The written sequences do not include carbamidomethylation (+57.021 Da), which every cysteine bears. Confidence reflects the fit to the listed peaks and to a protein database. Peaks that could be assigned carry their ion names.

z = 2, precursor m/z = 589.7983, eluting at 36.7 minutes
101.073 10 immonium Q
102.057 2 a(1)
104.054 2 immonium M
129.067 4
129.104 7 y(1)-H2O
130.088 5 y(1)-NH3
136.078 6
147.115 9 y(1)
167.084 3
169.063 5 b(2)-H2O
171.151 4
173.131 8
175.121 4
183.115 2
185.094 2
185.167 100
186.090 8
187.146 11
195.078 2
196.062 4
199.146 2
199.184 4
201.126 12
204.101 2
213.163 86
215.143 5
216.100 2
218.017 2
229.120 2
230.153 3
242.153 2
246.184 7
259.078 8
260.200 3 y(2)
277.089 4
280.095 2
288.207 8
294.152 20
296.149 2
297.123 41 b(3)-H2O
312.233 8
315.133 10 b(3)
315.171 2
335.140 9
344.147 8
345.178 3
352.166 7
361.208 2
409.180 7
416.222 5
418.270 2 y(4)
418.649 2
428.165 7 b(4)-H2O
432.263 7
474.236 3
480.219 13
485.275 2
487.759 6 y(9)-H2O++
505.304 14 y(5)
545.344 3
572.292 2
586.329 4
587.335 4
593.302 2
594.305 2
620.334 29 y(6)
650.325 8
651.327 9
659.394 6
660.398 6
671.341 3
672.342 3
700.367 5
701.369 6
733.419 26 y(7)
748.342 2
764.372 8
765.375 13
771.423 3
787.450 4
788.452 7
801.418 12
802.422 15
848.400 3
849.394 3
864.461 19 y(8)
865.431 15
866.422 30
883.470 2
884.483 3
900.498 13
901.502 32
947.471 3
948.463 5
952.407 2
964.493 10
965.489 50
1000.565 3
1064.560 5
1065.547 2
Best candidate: EGQMLDSGTIK
Probability correct: 0.99
Calculated monoisotopic mass: 1177.5649 Da | Source protein: CamS family sex pheromone protein (RAK27_08380, A0AAW9K4Q2) | Taxon: Carnobacterium maltaromaticum | Stretches of unproven order: E1-Q3, G8-T9
Probable second peptide in the scan: IVVTNGIADM(+15.99)K (2+), giving b(2) at 213.163, y(2) at 294.152, b(3) at 312.233, y(3) at 409.180, y(4) at 480.219, y(5) at 593.302, y(6) at 650.325, y(7) at 764.372, y(9) at 964.493

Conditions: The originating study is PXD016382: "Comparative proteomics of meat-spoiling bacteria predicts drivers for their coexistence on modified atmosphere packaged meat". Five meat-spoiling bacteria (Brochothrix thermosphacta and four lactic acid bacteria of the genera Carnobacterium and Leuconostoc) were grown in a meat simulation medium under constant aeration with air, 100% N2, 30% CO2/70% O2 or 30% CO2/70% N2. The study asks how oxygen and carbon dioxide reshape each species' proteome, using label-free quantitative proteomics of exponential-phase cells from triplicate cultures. Conditions of this sample: material: bacterial cells; medium: meat simulation medium; time: exponential growth phase. Protein digestion was performed with trypsin. Note that the data were acquired on Q Exactive HF-X with HCD fragmentation.